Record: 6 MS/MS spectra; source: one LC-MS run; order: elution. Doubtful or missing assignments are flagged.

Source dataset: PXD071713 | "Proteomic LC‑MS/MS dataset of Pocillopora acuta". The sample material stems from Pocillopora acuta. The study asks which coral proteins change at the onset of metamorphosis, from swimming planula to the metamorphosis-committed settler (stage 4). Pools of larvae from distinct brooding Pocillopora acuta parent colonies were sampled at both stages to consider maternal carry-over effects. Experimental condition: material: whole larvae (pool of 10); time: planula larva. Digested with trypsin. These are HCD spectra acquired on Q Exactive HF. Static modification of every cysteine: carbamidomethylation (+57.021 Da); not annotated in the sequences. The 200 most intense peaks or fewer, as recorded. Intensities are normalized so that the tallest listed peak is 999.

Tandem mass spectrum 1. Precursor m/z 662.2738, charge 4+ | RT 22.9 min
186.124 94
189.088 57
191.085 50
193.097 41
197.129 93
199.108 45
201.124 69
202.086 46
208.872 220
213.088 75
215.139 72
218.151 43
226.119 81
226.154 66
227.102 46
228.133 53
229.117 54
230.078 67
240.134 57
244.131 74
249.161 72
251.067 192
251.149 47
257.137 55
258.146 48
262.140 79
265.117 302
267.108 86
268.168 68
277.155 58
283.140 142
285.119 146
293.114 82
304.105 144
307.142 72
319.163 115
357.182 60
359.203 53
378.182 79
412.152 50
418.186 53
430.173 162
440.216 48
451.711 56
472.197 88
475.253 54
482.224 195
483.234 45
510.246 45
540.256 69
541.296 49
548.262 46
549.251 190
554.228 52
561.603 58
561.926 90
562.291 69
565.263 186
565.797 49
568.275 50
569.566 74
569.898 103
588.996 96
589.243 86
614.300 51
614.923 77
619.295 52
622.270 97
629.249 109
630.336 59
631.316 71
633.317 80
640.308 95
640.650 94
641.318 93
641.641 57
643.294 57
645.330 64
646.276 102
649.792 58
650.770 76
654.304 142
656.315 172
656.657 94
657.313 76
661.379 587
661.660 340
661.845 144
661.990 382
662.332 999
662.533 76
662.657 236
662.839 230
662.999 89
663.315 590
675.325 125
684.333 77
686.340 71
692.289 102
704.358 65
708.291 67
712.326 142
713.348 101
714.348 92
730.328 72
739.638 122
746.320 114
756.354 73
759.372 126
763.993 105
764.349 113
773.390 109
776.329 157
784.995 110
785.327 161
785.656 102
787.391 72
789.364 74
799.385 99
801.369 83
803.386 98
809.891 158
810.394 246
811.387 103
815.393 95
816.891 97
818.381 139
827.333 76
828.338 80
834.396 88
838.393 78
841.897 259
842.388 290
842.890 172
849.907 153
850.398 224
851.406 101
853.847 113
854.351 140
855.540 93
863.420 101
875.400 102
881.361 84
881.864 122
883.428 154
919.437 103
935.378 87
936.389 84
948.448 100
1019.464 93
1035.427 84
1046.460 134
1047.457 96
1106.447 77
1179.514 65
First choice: YEHFDKGDYQDHGNYFM[Oxidation]YGDK via the M+1 peak 0.90
Mods: oxidation on M17
Chemical formula: C119H153N29O39S
Neutral mass: 2645.066 Da (M+1 peak)
Marked peaks: 244.13 = y2-H2O+; 262.14 = y2+; 265.12 = a2+; 293.11 = b2+; 319.16 = y3+; 430.17 = b3+; 482.22 = y4+; 565.26 = y5-CH4SO+; 569.57 = b14+++; 569.90 = b14+++ isotope; 589.00 = y19++++; 589.24 = y19++++ isotope; 776.33 = y6+; 785.00 = y19+++; 785.33 = y19+++ isotope; 785.66 = y19+++ 2nd isotope; 827.33 = y13++; 853.85 = b14++; 854.35 = b14++ isotope; 875.40 = y7-CH4SO+; 935.38 = b15++; 1035.43 = y8-H2O+; 1046.46 = y9-CH4SO+; 1047.46 = y9-CH4SO+ isotope

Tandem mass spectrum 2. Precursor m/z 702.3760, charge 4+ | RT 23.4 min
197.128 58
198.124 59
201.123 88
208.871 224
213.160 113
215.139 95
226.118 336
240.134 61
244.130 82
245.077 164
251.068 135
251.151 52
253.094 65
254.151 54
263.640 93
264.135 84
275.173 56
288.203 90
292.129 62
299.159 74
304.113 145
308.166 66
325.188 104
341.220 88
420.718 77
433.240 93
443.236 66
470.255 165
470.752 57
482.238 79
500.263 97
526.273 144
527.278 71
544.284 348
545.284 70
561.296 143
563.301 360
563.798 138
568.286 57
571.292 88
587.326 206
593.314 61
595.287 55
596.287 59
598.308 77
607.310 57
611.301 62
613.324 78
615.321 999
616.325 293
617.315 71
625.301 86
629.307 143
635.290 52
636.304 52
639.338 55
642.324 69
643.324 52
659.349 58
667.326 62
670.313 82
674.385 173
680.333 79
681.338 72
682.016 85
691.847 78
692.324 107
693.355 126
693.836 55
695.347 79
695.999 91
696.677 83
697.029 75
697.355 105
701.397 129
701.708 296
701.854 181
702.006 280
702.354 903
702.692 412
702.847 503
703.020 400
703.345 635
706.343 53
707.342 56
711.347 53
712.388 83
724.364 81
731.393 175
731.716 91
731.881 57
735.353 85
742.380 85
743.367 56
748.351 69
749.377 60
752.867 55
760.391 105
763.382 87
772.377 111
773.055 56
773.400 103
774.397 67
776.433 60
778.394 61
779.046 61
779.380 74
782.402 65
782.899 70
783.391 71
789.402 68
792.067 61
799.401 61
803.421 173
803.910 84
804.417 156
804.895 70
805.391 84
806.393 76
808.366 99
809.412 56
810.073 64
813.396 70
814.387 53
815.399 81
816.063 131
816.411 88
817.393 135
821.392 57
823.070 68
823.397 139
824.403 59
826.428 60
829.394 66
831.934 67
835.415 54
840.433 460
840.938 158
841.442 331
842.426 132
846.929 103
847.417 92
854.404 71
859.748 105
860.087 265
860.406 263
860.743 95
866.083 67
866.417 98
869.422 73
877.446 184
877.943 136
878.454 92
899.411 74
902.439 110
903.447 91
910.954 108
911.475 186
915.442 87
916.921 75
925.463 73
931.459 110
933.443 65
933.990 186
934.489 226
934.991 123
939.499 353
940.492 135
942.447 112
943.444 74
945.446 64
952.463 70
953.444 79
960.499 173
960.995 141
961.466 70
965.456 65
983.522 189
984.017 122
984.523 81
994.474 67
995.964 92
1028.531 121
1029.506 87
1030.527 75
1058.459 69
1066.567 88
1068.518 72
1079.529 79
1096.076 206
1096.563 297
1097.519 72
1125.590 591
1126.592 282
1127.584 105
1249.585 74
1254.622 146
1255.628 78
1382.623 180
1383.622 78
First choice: RASQTAPQVIFSHKEPPQELQGTGAK via the M+1 peak 0.99
Mods: none
Chemical formula: C122H197N37O39
Neutral mass: 2805.475 Da (M+1 peak)
Marked peaks: 198.12 = internal PQ-CO; 201.12 = y2-NH3+; 213.16 = internal VI; 226.12 = internal PQ; 263.64 = b5-H2O++; 264.14 = b5-NH3++; 275.17 = y3+; 299.16 = b6-H2O++; 308.17 = b6++; 325.19 = internal PQV; 341.22 = internal QVI; 420.72 = b8++; 433.24 = y5+; 443.24 = b4+; 470.26 = b9++; 470.75 = b9++ isotope; 482.24 = internal SHKE; 500.26 = internal FSHK; 526.27 = b5-H2O+; 527.28 = b5-H2O+ isotope; 544.28 = b5+; 545.28 = b5+ isotope; 561.30 = y6+; 563.30 = y11++; 563.80 = y11++ isotope; 587.33 = a6+; 593.31 = b16+++; 615.32 = b6+; 616.33 = b6+ isotope; 674.39 = y7+; 693.36 = internal PPQELQ; 695.35 = b7-NH3+; 760.39 = y14++; 776.43 = b14++; 803.42 = y8+; 803.91 = y15++; 804.42 = y15++ isotope; 823.40 = b8-NH3+; 824.40 = b8-NH3+ isotope; 831.93 = b15-H2O++; 840.43 = b8+; 841.44 = b8+ isotope; 877.45 = y16++; 877.94 = y16++ isotope; 925.46 = y17-NH3++; 933.99 = y17++; 934.49 = y17++ isotope; 934.99 = y17++ 2nd isotope; 939.50 = b9+; 983.52 = y18++; 984.02 = y18++ isotope; 984.52 = y18++ 2nd isotope; 1028.53 = y10+; 1096.08 = y20++; 1125.59 = y11+; 1126.59 = y11+ isotope; 1254.62 = y12+; 1255.63 = y12+ isotope

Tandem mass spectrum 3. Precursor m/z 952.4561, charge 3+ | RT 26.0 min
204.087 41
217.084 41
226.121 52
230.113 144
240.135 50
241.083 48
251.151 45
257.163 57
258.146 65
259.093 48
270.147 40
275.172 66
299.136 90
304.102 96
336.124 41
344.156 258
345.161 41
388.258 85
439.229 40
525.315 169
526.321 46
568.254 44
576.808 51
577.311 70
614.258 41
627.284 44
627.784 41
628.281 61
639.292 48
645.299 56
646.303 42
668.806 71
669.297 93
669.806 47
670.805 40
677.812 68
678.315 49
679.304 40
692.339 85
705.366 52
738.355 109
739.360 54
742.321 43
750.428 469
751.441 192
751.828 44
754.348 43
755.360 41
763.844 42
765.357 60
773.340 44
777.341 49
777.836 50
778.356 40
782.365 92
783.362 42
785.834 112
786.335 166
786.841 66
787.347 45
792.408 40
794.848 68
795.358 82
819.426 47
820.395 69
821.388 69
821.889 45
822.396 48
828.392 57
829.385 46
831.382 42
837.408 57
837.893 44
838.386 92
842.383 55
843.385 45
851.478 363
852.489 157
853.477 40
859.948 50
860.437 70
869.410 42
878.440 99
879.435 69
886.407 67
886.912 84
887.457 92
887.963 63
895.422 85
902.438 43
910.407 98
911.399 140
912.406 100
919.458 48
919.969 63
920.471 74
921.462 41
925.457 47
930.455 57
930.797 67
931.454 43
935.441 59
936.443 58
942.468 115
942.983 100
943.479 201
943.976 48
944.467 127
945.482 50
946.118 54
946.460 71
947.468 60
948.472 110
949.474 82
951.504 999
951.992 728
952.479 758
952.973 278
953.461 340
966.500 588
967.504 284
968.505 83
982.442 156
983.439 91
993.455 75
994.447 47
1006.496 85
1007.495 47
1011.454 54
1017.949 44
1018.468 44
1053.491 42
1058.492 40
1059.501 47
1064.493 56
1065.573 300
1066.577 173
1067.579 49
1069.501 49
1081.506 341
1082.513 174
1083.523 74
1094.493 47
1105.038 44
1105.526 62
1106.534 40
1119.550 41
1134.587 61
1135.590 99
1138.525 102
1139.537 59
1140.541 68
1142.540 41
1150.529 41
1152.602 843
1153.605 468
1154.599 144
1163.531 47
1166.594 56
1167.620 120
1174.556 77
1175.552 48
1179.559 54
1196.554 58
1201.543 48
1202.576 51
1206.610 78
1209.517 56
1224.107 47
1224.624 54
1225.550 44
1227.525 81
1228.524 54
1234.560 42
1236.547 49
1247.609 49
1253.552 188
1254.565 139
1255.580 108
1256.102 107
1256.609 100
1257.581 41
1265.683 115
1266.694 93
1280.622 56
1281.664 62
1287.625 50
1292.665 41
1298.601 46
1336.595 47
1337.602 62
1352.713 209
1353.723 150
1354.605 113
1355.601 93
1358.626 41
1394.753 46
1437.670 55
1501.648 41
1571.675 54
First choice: TGANPGFHEAVGDTM[Oxidation]SLSVDTPQHLQK via the M+2 peak 0.99
Mods: oxidation on M15
Chemical formula: C121H189N35O43S
Neutral mass: 2854.346 Da (M+2 peak)
Marked peaks: 217.08 = internal DT; 226.12 = internal PQ; 230.11 = b3+; 251.15 = internal HL; 257.16 = y2-H2O+; 258.15 = y2-NH3+; 275.17 = y2+; 336.12 = internal TM[Oxidation]S; 344.16 = b4+; 345.16 = b4+ isotope; 388.26 = y3+; 525.32 = y4+; 526.32 = y4+ isotope; 568.25 = internal PGFHE; 576.81 = y10++; 577.31 = y10++ isotope; 627.28 = b13++; 627.78 = b13++ isotope; 628.28 = b7-NH3+; 639.29 = internal PGFHEA; 645.30 = b7+; 646.30 = b7+ isotope; 668.81 = b14-H2O++; 669.30 = b14-NH3++; 677.81 = b14++; 678.32 = b14++ isotope; 742.32 = b15-H2O++; 750.43 = y6+; 782.37 = b8+; 783.36 = b8+ isotope; 785.83 = b16-H2O++; 786.34 = b16-NH3++; 786.84 = b16-NH3++ isotope; 787.35 = b16-NH3++ 2nd isotope; 794.85 = b16++; 842.38 = b17-H2O++; 851.48 = y7+; 852.49 = y7+ isotope; 911.40 = b9+; 912.41 = b9+ isotope; 930.46 = precursor-CH4SO+++; 930.80 = precursor-CH4SO+++ isotope; 935.44 = b19-H2O++; 946.12 = precursor-NH3+++; 946.46 = precursor-NH3+++ isotope; 966.50 = y8+; 967.50 = y8+ isotope; 968.51 = y8+ 2nd isotope; 982.44 = b10+; 983.44 = b10+ isotope; 1064.49 = b11-NH3+; 1065.57 = y9+; 1066.58 = y9+ isotope; 1067.58 = y9+ 2nd isotope; 1081.51 = b11+; 1082.51 = b11+ isotope; 1083.52 = b11+ 2nd isotope; 1105.04 = y20++; 1134.59 = y10-H2O+; 1135.59 = y10-NH3+; 1138.53 = b12+; 1139.54 = b12+ isotope; 1140.54 = b12+ 2nd isotope; 1152.60 = y10+; 1153.61 = y10+ isotope; 1154.60 = y10+ 2nd isotope; 1236.55 = b13-NH3+; 1253.55 = b13+; 1254.57 = b13+ isotope; 1265.68 = y11+; 1266.69 = y11+ isotope; 1336.60 = b14-H2O+; 1337.60 = b14-H2O+ isotope; 1352.71 = y12+; 1353.72 = y12+ isotope; 1354.61 = b14+; 1355.60 = b14+ isotope; 1501.65 = b15+

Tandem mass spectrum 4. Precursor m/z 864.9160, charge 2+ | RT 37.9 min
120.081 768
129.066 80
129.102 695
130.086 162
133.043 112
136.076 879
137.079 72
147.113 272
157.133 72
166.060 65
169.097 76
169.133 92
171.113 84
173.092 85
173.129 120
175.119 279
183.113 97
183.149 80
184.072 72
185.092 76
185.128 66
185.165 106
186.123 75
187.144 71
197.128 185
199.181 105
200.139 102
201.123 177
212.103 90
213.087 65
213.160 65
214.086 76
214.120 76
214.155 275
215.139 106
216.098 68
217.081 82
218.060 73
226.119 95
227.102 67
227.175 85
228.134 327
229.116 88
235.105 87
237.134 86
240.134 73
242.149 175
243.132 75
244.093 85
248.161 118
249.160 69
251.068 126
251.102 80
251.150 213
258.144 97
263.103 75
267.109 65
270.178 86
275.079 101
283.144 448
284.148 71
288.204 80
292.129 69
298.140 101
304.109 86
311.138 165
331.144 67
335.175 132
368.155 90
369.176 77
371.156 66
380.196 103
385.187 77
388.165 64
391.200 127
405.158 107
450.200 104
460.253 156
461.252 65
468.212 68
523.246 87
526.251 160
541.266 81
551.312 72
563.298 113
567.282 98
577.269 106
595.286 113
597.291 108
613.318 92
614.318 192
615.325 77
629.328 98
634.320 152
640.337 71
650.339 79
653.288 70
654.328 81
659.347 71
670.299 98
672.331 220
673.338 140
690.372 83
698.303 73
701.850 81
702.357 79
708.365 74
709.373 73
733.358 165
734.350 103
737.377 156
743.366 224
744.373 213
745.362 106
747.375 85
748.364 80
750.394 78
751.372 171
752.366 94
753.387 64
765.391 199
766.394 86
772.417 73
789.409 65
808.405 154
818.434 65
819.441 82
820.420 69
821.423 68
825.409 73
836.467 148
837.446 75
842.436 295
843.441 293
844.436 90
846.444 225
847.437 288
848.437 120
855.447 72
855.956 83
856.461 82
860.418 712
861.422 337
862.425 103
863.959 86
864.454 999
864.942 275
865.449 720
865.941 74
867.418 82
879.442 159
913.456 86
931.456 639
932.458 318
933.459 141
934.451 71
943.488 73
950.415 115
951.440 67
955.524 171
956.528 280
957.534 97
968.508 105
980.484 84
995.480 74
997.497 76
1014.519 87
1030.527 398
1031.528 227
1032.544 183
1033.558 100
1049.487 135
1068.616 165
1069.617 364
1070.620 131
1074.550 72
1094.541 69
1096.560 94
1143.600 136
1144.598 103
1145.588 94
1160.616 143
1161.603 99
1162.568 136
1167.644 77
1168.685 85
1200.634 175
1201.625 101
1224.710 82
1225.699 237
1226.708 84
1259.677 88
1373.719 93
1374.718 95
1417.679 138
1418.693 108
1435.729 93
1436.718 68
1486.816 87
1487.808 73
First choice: FYGCGLVAPEALDGMK via the M+1 peak 0.99
Mods: only the fixed ones
Chemical formula: C77H118N18O23S2
Neutral mass: 1727.817 Da (M+1 peak)
Marked peaks: 120.08 = immonium F; 129.10 = y1-H2O+; 130.09 = y1-NH3+; 133.04 = immonium C(cam); 136.08 = immonium Y; 137.08 = immonium Y isotope; 147.11 = y1+; 270.18 = internal GLV; 275.08 = internal GCG; 283.14 = a2+; 284.15 = a2+ isotope; 298.14 = internal APE; 311.14 = b2+; 331.14 = internal CGL; 335.18 = y3+; 368.16 = b3+; 369.18 = internal APEA; 388.17 = internal GCGL; 450.20 = y4+; 526.25 = internal PEALD; 563.30 = y11-H2O++; 634.32 = y6+; 670.30 = a6+; 698.30 = b6+; 745.36 = y7-H2O+; 860.42 = y8+; 861.42 = y8+ isotope; 862.43 = y8+ 2nd isotope; 913.46 = y9-H2O+; 931.46 = y9+; 932.46 = y9+ isotope; 933.46 = y9+ 2nd isotope; 1030.53 = y10+; 1031.53 = y10+ isotope; 1143.60 = y11+; 1144.60 = y11+ isotope; 1200.63 = y12+; 1417.68 = y14+; 1418.69 = y14+ isotope

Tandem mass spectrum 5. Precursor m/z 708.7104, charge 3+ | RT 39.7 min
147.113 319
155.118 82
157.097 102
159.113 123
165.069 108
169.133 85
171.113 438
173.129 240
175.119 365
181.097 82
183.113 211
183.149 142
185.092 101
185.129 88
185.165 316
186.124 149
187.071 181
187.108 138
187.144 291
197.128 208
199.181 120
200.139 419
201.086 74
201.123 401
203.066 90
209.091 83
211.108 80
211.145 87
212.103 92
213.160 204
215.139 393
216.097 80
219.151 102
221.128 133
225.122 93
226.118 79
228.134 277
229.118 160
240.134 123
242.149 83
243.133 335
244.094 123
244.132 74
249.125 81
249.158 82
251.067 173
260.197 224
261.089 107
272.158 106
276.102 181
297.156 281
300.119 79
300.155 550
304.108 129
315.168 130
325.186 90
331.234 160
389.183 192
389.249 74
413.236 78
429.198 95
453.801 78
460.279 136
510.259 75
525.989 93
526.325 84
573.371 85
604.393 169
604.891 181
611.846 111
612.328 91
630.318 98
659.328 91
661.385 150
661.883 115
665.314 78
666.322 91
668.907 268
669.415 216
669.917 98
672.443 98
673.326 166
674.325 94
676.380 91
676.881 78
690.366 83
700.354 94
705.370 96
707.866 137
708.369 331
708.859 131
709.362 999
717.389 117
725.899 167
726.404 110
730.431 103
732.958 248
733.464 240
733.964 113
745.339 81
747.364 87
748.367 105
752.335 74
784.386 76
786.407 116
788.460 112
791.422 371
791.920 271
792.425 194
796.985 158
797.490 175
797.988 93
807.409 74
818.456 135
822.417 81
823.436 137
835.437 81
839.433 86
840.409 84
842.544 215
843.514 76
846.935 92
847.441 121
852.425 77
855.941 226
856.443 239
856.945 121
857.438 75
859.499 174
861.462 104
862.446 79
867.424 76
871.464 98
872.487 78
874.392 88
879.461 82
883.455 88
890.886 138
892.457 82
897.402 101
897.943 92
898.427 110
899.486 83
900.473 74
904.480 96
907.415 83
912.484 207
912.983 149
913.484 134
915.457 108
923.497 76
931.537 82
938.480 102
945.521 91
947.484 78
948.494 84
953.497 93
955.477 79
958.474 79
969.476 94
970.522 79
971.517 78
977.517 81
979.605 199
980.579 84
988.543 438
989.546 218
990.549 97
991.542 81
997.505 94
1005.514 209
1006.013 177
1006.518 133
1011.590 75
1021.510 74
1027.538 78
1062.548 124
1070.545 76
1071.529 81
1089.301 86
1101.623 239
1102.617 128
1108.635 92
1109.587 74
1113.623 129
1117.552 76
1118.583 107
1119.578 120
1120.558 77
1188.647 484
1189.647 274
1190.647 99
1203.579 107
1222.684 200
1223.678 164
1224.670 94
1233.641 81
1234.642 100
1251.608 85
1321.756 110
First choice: IGELEMEVNEHGIVIEALK via the M+1 peak 0.99
Mods: none
Chemical formula: C93H155N23O31S
Neutral mass: 2123.109 Da (M+1 peak)
Marked peaks: 147.11 = y1+; 171.11 = b2+; 260.20 = y2+; 272.16 = a3+; 300.16 = b3+; 331.23 = y3+; 413.24 = b4+; 429.20 = internal GELE; 460.28 = y4+; 573.37 = y5+; 611.85 = y11++; 661.39 = y12++; 661.88 = y12++ isotope; 673.33 = b6+; 674.33 = b6+ isotope; 717.39 = y13-NH3++; 725.90 = y13++; 726.40 = y13++ isotope; 791.42 = y14++; 791.92 = y14++ isotope; 792.43 = y14++ 2nd isotope; 842.54 = y8+; 846.94 = y15-H2O++; 847.44 = y15-NH3++; 855.94 = y15++; 856.44 = y15++ isotope; 856.95 = y15++ 2nd isotope; 912.48 = y16++; 912.98 = y16++ isotope; 913.48 = y16++ 2nd isotope; 979.61 = y9+; 1005.51 = y18++; 1006.01 = y18++ isotope; 1006.52 = y18++ 2nd isotope; 1108.64 = y10+; 1222.68 = y11+; 1223.68 = y11+ isotope; 1321.76 = y12+

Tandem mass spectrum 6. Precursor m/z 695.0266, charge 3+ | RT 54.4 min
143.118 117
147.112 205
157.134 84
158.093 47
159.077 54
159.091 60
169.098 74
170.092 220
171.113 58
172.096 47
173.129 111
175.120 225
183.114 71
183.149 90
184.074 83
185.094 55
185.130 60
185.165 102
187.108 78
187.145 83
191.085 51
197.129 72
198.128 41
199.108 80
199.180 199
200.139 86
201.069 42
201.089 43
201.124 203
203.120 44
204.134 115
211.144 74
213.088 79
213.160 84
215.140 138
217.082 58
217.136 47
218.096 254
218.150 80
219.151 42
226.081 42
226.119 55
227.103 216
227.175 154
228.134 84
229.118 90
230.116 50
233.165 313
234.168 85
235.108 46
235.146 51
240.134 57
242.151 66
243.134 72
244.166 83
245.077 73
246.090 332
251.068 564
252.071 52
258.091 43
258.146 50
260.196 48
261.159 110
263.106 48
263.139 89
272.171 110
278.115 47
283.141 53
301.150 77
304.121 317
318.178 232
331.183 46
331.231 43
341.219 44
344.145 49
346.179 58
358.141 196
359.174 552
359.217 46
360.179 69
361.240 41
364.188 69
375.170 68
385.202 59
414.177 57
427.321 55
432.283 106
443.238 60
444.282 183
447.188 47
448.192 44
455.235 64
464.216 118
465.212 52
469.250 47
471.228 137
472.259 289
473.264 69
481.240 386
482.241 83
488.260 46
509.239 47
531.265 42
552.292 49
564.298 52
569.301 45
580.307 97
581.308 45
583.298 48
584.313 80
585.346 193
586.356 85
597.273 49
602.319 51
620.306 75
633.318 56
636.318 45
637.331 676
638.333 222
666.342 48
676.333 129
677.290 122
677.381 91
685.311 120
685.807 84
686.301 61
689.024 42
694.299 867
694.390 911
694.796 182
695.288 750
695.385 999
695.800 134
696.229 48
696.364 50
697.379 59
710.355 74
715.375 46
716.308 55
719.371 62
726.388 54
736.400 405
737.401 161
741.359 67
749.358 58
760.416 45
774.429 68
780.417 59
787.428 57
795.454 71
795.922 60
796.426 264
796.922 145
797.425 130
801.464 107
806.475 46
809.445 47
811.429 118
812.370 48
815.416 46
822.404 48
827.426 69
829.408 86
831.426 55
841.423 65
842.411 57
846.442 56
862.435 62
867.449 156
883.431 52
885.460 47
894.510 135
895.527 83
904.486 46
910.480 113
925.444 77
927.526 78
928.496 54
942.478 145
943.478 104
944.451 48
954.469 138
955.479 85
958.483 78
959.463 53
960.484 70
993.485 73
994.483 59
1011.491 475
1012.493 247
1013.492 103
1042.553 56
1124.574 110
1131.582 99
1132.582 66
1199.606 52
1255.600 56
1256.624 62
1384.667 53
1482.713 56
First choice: NMIILPEM[Oxidation]IGSMVGVYNGK via the M+1 peak 0.80; NMIILP[Oxidation]EMIGSMVGVYNGK via the M+1 peak 0.10
Neutral mass: 2082.058 Da (M+1 peak)
Marked peaks (first sequence): 143.12 = internal IG-CO; 147.11 = y1+; 171.11 = internal IG; 183.15 = internal LP-CO; 187.11 = y2-NH3+; 199.11 = internal PE-CO; 199.18 = internal II-CO; 204.13 = y2+; 211.14 = internal LP; 218.10 = a2+; 227.10 = internal PE; 227.18 = internal II; 235.15 = internal VY-CO; 240.13 = internal IGS-H2O; 246.09 = b2+; 258.15 = internal IGS; 263.14 = internal VY; 278.12 = internal YN; 301.15 = y3-NH3+; 318.18 = y3+; 331.18 = a3+; 359.17 = b3+; 360.18 = b3+ isotope; 375.17 = internal GSMV; 447.19 = internal EM[Oxidation]IG; 455.24 = b4-NH3+; 464.22 = y4-NH3+; 472.26 = b4+; 473.26 = b4+ isotope; 481.24 = y4+; 482.24 = y4+ isotope; 580.31 = y5+; 581.31 = y5+ isotope; 585.35 = b5+; 620.31 = y6-NH3+; 636.32 = y12++; 637.33 = y6+; 638.33 = y6+ isotope; 719.37 = y7-NH3+; 736.40 = y7+; 737.40 = y7+ isotope; 749.36 = y14++; 811.43 = b7+; 862.44 = y16++; 867.45 = y8+; 910.48 = y17-NH3++; 954.47 = y9+; 955.48 = y9+ isotope; 958.48 = b8+; 993.49 = y10-H2O+; 994.48 = y10-H2O+ isotope; 1011.49 = y10+; 1012.49 = y10+ isotope; 1013.49 = y10+ 2nd isotope; 1124.57 = y11+